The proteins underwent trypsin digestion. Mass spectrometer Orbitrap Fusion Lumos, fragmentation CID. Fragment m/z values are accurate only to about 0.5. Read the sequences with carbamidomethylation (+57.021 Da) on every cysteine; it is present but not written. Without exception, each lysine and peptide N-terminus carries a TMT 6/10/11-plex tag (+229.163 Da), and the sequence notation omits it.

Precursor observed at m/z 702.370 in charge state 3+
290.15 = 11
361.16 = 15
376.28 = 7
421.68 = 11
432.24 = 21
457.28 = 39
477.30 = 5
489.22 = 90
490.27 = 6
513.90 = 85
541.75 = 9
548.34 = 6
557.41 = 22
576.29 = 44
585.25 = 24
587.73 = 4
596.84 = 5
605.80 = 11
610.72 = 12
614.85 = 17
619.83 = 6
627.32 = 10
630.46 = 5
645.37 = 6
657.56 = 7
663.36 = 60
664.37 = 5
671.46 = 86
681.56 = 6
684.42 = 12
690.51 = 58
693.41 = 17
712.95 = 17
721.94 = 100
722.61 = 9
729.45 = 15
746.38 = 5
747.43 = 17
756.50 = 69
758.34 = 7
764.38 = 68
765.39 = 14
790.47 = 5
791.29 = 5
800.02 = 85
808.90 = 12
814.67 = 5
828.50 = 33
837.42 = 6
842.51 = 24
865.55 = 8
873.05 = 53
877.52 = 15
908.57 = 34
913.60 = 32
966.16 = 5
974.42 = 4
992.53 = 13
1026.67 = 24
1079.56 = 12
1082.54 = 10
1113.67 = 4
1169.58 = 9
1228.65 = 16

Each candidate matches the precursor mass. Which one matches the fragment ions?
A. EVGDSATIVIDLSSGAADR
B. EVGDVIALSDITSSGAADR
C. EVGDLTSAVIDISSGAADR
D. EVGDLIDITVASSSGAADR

Answer: B
The b and y ion matches total 7 for A, 18 for B, 9 for C and 8 for D.

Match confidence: 0.99
Peak identities:
290.15,y2 +DR
361.16,y3 +A
432.24,y4 +A
489.22,y5 +G
576.29,y6 +S
663.36,y7 +S
764.38,y8 +T
877.52,y9 +I
992.53,y10 +D
1079.56,y11 +S
596.84,y12++ +L
630.46,b4
729.45,b5 +V
842.51,b6 +I
913.60,b7 +A
457.28,b7++
1026.67,b8 +L
513.90,b8++
1113.67,b9 +S
557.41,b9++
1228.65,b10 +D
614.85,b10++
671.46,b11++ +I
721.94,b12++ +T
808.90,b14++ +SS
837.42,b15++ +G
873.05,b16++ +A
908.57,b17++ +A
966.16,b18++ +D
645.37,y7-H2O
746.38,y8-H2O
747.43,y8-NH3
974.42,y10-H2O
548.34,b9-H2O++
605.80,b10-H2O++
712.95,b12-H2O++
756.50,b13-H2O++
800.02,b14-H2O++
828.50,b15-H2O++
490.27,y5 13C
664.37,y7 13C